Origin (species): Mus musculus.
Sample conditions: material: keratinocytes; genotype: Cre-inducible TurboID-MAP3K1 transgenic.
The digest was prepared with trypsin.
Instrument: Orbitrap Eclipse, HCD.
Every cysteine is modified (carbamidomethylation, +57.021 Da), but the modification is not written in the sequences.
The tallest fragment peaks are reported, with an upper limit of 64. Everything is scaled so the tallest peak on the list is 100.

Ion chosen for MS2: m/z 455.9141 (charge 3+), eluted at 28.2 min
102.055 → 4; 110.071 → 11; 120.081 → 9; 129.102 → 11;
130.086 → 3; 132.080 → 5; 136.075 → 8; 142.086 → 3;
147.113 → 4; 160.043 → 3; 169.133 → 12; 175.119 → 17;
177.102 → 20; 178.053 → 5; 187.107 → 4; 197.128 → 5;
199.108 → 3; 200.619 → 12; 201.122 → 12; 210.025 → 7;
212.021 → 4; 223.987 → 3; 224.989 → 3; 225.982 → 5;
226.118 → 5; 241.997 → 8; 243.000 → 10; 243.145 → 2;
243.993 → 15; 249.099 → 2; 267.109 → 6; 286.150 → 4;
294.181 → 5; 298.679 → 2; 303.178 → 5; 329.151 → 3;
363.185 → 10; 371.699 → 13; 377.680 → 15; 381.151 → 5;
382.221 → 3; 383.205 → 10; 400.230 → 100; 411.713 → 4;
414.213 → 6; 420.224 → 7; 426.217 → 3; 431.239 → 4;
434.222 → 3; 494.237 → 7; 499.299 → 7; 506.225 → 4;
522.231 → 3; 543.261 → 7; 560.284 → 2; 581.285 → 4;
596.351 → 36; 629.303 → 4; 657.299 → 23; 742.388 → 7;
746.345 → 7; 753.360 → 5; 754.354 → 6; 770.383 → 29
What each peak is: Imm-E 102.055; Imm-H 110.071; Imm-Y 136.075; int. PV-28 169.133; y1 175.119; int. PV 197.128; y3^2+ 200.619; int. PQ 226.118; int. HE-18 249.099; int. HE 267.109; y2-17 286.150; int. PVP 294.181; y5^2+ 298.679; y2 303.178; b5^2+ 329.151; int. HEN 381.151; y3-18 382.221; y3-17 383.205; y3 400.230; b3 414.213; b7^2+ 434.222; int. LHEN 494.237; y4 499.299; b4 543.261; y5 596.351; a5 629.303; b5 657.299; a6 742.388; b6-17 753.360; b6 770.383
First choice: YLHENLPVPQR
P(correct): 0.99
Runners-up: none found
Theoretical neutral mass: 1364.7201 Da
Precursor error: +0.3 ppm
Explained intensity: 61%
Source protein: Delta-1-pyrroline-5-carboxylate synthase (Aldh18a1, Q9Z110)
Residues: 782-792
Order not shown by the fragments: Y1-H3